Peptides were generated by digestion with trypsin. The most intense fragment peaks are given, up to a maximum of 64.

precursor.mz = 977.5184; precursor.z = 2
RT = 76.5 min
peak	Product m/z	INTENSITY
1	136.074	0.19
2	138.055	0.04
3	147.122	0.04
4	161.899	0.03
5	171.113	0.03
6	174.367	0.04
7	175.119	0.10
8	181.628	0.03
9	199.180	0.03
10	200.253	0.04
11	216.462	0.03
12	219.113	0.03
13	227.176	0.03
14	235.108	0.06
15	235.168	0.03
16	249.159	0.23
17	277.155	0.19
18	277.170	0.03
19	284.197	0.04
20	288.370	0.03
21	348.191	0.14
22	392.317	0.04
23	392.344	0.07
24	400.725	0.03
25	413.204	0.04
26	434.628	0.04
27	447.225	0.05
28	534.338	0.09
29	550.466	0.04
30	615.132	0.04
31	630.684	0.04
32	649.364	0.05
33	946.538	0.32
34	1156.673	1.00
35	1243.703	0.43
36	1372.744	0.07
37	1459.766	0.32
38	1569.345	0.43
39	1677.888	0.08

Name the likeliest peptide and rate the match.
IYAFSESPLPTVDIVFR [0.99]

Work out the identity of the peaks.
136.074 → imm Y
175.119 → y1
219.113 → AF internal
235.108 → YA internal
249.159 → a2
277.155 → b2
348.191 → b3
413.204 → PTVD internal
534.338 → y4
649.364 → y5
946.538 → y8
1156.673 → y10
1243.703 → y11
1372.744 → y12
1459.766 → y13
1677.888 → y15

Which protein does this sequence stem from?
Snf5, putative (A0A3Q0KG84), residues 379 to 395.

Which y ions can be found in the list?
y1, y4, y5, y8, y10, y11, y12, y13 and y15.